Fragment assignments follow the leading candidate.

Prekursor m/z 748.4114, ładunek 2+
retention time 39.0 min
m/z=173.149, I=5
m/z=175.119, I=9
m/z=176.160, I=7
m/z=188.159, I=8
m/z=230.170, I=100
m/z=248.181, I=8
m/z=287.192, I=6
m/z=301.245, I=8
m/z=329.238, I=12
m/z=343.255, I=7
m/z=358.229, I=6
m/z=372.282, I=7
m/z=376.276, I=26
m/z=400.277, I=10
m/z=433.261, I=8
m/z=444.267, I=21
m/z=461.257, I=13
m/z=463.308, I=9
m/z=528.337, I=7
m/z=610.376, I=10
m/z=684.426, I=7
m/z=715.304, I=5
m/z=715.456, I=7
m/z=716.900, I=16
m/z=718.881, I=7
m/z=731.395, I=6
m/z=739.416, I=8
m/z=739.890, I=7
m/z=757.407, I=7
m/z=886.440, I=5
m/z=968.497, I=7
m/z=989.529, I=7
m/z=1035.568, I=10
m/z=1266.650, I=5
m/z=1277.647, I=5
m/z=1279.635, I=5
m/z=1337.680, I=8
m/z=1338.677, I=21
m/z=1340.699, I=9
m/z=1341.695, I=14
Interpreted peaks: [(376.276, "y1 +K[TMT6plex]"), (463.308, "y2 +S"), (610.376, "y3 +F"), (739.416, "y4 +E"), (1035.568, "y7 +PAQ"), (461.257, "b3 +[TMT6plex]-SGS"), (757.407, "b6 +PAQ"), (886.440, "b7 +E"), (433.261, "a3"), (739.890, "prec-NH3^2"), (230.170, "cleaved tag")]
Top hit: [TMT6plex]-SGSPAQEFSK[TMT6plex], probability 0.99
PTMs: a TMT 6/10/11-plex tag on the N-terminus and a TMT 6/10/11-plex tag on K10 | Molecular formula: C60[13C]8H108N14[15N]2O21 | Mass error: -0.1 ppm | Intensity explained: 45% | Cleavages seen: 5 of 9 | From protein: Protein PRRC2B (Prrc2b, Q7TPM1) | Precursor neutral mass: 1494.808 Da | Cleavage: one end was not made by the enzyme | Residues the ladder does not order: S1-S3, P4-Q6

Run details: The study covers Homo sapiens and Mus musculus. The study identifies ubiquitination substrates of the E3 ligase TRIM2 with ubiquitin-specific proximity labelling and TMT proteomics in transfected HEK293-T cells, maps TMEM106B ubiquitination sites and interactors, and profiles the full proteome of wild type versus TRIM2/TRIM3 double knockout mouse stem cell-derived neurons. Recorded for this sample: method: TMT isobaric labelling, high pH reversed-phase fractionation, nanoLC-MS/MS DDA; fraction: fraction 10. Proteins were proteolysed with trypsin. Peptides were fragmented with HCD.